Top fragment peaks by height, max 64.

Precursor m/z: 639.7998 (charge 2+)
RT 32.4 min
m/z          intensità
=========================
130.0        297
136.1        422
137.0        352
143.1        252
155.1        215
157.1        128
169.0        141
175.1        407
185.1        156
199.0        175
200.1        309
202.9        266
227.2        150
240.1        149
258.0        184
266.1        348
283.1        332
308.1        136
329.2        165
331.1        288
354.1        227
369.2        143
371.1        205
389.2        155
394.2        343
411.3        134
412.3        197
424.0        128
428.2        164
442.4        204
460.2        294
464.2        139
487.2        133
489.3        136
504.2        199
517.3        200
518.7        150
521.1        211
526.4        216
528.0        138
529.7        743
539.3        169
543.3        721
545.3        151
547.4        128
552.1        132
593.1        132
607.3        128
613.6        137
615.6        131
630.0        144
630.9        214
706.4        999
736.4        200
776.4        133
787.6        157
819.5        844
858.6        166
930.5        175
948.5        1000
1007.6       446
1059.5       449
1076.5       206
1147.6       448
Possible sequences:
- MAQELYMEQK(+8.01): 0.99
PTMs: a heavy SILAC label on K10; Molecular formula: C48[13C]6H87N11[15N]2O18S2; Theoretical neutral mass: 1277.5875 Da; Precursor error: -2.0 ppm; Bond coverage: 9 of 9; Residues whose order the peaks leave open: none
Annotated peaks:
136.1  immonium Y
155.1  y1
175.1  a2
185.1  b2-H2O
202.9  b2
283.1  y2
331.1  b3
412.3  y3
460.2  b4
526.4  y4-NH3
543.3  y4
630.9  parent-H2O²⁺
706.4  y5
736.4  b6
819.5  y6
930.5  y7-H2O
948.5  y7
1076.5  y8
1147.6  y9

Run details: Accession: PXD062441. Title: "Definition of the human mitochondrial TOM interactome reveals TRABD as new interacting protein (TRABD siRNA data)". Sample source (organism): Homo sapiens. The sample: strain: HEK293 Flp-In T-REx; material: whole cell lysate; medium: SILAC DMEM high glucose with 10% dialyzed FBS; time: 72 h after siRNA transfection; silac mix: TRABD siRNA versus non-targeting siRNA. Peptides were generated by digestion with trypsin. The instrument was Orbitrap Ascend, and the fragmentation method was HCD. Low-resolution MS/MS; allow 0.5 m/z on fragment masses.